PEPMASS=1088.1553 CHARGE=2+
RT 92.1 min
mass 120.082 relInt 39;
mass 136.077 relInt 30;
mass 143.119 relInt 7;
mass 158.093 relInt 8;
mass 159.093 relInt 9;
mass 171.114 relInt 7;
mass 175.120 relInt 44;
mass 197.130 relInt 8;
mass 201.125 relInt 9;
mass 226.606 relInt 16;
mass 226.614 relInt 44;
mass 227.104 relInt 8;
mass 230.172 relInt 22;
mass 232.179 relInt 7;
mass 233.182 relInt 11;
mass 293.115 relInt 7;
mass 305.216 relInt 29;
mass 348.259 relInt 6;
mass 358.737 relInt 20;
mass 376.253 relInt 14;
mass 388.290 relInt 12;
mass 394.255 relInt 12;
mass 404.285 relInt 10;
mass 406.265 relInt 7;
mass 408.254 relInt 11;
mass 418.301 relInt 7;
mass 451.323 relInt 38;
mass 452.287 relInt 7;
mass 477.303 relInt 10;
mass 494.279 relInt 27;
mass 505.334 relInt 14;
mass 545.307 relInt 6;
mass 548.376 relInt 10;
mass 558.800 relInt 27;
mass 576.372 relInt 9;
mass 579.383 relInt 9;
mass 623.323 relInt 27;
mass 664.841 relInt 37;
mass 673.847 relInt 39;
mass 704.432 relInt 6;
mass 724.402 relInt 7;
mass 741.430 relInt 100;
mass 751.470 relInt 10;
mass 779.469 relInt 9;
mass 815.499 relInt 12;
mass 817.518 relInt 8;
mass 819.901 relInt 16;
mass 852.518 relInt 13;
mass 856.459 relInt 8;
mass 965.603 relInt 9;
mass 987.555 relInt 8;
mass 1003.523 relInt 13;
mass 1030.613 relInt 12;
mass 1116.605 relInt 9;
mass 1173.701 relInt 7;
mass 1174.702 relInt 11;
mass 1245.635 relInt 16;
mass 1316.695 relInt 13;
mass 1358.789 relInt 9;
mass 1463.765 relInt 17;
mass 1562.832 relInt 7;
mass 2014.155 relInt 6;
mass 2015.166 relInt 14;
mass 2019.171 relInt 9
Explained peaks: 175.120 -> y1+, 1030.613 -> y9+, 1358.789 -> y12+, 376.253 -> b1+, 477.303 -> b2+, 576.372 -> b3+, 704.432 -> b4+, 817.518 -> b5+, 158.093 -> y1-NH3+, 348.259 -> a1+, 548.376 -> a3+, 120.082 -> F immonium, 305.216 -> whole tag
Best match: [+304.2071]-ATVQLLTNPFIGLLTNR (good)
Calculated monoisotopic mass: 2174.2748 Da; Error: +9.8 ppm; Organism: Mus musculus; Observed mass: 2174.296 Da

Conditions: Sampled organism(s): Mus musculus. Conditions of this sample: run type: fraction series; material: neocortex; fraction: basic pH fraction 64. enzyme=trypsin. Recorded with HCD fragmentation (instrument: Orbitrap Exploris 480).